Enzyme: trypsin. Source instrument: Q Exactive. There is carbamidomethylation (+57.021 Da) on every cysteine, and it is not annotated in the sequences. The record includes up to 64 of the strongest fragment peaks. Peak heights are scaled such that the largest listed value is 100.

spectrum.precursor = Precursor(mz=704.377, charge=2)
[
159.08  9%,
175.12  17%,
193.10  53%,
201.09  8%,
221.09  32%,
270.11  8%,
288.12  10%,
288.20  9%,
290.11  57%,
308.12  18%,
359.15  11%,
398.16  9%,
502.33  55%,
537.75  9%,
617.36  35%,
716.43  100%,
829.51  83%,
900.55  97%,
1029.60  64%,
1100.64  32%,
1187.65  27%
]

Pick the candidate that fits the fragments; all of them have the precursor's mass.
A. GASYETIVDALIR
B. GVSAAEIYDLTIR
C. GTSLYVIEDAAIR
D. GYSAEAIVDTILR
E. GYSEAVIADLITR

The answer is D. Count of matched b and y ions: 4 for A, 4 for B, 3 for C, 12 for D and 8 for E.

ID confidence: 99%
Assignments:
y1 +R 175.12
y2 +L 288.20
y4 +TI 502.33
y5 +D 617.36
y6 +V 716.43
y7 +I 829.51
y8 +A 900.55
y9 +E 1029.60
y10 +A 1100.64
y11 +S 1187.65
b2 +GY 221.09
b3 +S 308.12
b3-H2O 290.11
a2 193.10
internal SA 159.08
internal AE 201.09
internal SAE-H2O 270.11
internal SAE 288.12